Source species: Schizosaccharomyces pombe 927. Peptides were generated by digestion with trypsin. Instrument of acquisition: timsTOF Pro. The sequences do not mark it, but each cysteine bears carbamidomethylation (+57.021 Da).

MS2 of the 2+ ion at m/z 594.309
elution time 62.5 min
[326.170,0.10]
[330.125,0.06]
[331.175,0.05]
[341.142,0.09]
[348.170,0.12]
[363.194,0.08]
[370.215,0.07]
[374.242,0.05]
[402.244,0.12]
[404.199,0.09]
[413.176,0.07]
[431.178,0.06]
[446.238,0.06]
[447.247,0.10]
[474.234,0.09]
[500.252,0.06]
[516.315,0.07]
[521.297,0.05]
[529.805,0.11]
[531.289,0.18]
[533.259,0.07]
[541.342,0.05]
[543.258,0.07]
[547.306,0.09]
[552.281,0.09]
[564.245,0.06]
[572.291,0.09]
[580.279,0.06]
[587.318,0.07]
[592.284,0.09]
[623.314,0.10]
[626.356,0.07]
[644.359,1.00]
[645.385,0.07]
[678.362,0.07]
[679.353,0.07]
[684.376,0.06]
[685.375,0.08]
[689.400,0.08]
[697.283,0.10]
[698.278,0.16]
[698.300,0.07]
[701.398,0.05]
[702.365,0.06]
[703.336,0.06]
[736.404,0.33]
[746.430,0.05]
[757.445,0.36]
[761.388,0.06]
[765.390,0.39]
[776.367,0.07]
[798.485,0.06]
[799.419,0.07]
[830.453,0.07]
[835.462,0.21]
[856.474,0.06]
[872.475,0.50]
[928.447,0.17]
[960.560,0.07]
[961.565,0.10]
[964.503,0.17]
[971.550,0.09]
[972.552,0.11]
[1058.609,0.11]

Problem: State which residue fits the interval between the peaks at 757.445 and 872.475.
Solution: The difference is 115.030, which corresponds to aspartate (D), residue mass 115.027.

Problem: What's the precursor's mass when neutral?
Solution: Taking the proton mass 1.00728 off the m/z and then multiplying by 2 gives 1186.603 Da.

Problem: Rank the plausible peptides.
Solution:
#1 TDVDLPALSEK, 0.99

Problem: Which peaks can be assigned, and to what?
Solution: y3 = 363.19 | y5 = 547.31 | y6 = 644.36 | y7 = 757.45 | y8 = 872.48 | y9 = 971.55 | b4 = 431.18 | y6-H2O = 626.36 | y7-H2O(2+) = 370.22 | b6-H2O = 623.31 | internal DLP = 326.17

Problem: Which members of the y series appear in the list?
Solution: y3, y5, y6, y7, y8 and y9.

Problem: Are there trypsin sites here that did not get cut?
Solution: No site was missed.